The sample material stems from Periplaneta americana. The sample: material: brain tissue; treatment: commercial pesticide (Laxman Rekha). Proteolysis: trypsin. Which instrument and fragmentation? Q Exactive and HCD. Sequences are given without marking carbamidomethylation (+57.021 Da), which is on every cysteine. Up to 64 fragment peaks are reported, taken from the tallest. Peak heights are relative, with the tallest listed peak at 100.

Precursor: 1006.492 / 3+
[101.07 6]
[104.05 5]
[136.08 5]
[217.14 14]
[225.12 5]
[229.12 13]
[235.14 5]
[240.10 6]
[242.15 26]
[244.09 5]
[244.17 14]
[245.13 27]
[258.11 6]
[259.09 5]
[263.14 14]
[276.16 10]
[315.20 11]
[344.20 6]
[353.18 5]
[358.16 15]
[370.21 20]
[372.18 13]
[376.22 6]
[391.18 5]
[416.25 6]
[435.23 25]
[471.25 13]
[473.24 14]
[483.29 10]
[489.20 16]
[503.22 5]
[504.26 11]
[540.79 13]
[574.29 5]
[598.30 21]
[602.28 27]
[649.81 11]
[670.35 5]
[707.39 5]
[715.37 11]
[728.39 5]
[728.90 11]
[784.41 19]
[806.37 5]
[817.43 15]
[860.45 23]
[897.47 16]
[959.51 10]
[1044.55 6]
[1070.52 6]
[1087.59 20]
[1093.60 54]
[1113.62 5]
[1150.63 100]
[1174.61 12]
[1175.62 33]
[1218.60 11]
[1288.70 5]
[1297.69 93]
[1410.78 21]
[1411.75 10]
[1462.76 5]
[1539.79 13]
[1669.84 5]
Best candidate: IQQIENDLDQTMEQLMQVNAK(carb)LDEK [speculative, 30%]
Fragment assignments:
101.07	imm. Q
104.05	imm. M
225.12	b2-NH3
242.15	b2
276.16	y2
353.18	b3-NH3
370.21	b3
391.18	y3
483.29	b4
504.26	y4
728.39	y6-H2O
860.45	y7
959.51	y8
1087.59	y9
1218.60	y10